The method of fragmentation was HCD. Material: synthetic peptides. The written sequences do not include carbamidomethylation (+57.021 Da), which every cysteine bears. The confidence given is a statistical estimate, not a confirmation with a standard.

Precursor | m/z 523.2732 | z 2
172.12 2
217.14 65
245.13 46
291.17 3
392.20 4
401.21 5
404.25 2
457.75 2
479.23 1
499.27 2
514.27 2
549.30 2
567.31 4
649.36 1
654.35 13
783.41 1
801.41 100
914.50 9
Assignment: MIFSYLSGK, 0.99
Precursor mass error: +0.4 ppm; Matched intensity: 98%
Assigned peaks: 217.14 a2, 245.13 b2, 291.17 y3, 392.20 b3, 401.21 y7²⁺, 404.25 y4, 457.75 y8²⁺, 479.23 b4, 514.27 p-H2O²⁺, 549.30 y5-H2O, 567.31 y5, 654.35 y6, 783.41 y7-H2O, 801.41 y7, 914.50 y8